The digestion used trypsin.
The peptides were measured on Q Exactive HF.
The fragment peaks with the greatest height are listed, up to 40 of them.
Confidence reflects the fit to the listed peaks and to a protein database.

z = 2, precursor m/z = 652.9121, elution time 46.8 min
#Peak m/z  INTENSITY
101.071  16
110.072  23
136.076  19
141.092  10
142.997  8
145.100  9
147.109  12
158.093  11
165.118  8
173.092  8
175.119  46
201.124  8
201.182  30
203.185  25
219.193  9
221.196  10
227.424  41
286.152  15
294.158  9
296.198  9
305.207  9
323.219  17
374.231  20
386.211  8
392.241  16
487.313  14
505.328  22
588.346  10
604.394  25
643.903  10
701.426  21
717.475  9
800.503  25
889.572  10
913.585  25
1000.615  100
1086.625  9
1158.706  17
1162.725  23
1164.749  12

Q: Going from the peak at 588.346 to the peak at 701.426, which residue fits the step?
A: Observed difference: 113.080. Matching residue: leucine or isoleucine (L/I). Residue mass: 113.084.

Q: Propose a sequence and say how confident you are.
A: [iTRAQ8plex]-SLVLTALQR
Probability: 0.99

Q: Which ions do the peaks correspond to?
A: immonium Q = 101.071, y1-NH3 = 158.093, y1 = 175.119, y2-NH3 = 286.152, b1 = 392.241, b2-H2O = 487.313, b2 = 505.328, y5 = 588.346, b3 = 604.394, prec-H2O^2 = 643.903, y6 = 701.426, b4 = 717.475, y7 = 800.503, b6 = 889.572, y8 = 913.585

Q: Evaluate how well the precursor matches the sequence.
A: Calculation gives m/z 652.9138, hence an error of -2.6 ppm.